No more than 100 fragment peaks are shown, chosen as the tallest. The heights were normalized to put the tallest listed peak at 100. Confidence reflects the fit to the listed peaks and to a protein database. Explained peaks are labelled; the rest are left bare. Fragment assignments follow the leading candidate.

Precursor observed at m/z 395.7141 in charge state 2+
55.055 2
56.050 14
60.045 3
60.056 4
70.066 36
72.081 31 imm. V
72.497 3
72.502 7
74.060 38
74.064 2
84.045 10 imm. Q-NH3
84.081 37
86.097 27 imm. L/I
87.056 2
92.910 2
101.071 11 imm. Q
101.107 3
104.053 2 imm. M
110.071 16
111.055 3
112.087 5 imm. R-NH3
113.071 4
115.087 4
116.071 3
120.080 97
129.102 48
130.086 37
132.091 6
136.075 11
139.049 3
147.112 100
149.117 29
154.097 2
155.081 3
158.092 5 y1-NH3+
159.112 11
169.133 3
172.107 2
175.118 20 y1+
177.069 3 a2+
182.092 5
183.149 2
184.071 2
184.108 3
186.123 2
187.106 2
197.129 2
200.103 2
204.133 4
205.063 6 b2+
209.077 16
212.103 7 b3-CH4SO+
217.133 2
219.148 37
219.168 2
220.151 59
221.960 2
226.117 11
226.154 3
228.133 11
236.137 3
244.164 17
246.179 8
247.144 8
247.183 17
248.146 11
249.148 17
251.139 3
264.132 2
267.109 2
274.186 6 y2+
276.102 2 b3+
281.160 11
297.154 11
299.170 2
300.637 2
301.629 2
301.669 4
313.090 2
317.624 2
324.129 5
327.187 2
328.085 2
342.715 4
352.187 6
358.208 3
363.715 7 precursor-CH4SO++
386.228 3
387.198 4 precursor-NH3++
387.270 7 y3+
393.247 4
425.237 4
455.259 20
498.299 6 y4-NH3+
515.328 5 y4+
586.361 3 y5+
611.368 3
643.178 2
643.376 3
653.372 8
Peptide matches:
  M[Oxidation]GAQLVR (0.85)
Modified residues: oxidation on M1
Precursor error: -3.9 ppm
Intensity explained: 16%
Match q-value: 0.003
Source protein: Chaperonin GroEL (groEL, A0A0K2G9S5)
Position in protein: 68-74
Species: Nitrospira moscoviensis
Observed mass: 789.414 Da
Specificity: one end was not made by the enzyme
Order not shown by the fragments: M1-G2

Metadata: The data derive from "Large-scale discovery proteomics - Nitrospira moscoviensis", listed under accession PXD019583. The sample under study is from Nitrospira moscoviensis. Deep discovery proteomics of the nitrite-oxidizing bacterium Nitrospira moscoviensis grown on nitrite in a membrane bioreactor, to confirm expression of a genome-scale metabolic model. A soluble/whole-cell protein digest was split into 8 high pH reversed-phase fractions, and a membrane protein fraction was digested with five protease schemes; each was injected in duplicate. Digestion protease: trypsin. Data acquired on Q Exactive.